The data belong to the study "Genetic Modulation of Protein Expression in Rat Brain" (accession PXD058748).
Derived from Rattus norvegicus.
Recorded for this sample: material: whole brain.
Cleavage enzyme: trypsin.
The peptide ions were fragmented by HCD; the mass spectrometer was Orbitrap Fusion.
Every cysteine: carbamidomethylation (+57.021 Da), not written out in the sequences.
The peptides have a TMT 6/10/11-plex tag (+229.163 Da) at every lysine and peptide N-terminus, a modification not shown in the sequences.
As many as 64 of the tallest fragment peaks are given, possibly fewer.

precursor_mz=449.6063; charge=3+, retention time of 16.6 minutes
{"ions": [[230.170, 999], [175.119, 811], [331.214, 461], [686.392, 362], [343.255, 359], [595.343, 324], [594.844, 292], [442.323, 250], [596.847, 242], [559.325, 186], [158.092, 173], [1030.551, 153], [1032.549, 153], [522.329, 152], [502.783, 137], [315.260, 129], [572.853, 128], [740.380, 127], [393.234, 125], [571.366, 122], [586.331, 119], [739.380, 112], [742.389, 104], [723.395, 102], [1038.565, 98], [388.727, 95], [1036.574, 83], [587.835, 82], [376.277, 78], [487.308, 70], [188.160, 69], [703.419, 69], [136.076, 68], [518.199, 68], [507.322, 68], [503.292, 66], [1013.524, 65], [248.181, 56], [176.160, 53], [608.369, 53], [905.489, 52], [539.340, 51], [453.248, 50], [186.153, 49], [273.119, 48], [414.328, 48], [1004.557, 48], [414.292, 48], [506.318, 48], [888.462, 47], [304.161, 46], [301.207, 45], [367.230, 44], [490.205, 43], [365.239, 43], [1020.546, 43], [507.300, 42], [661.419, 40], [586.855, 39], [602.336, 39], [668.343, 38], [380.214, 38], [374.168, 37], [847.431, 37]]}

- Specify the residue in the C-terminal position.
  Arginine, i.e. R.

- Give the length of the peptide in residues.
  Residues: 7.

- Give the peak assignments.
    175.119 y1
  304.161 y2
  661.419 y3
  331.214 y3^2
  388.727 y4^2
  905.489 y5
  453.248 y5^2
  1004.557 y6
  502.783 y6^2
  343.255 b1
  442.323 b2
  571.366 b3
  686.392 b4
  522.329 b5^2
  586.855 b6^2
  158.092 y1-NH3
  380.214 y4-NH3^2
  888.462 y5-NH3
  315.260 a1
  414.328 a2
  487.308 int. KE
  602.336 int. EDK
  230.170 intact tag

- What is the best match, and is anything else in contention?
  LVEDKER
Conf.: 99%
Competing matches: none close

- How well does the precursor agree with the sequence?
  Since the calculated m/z is 449.6063, the error works out to 0.0 ppm.

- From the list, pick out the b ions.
  b1, b2, b3, b4, b5 and b6.

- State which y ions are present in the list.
  y1, y2, y3, y4, y5 and y6.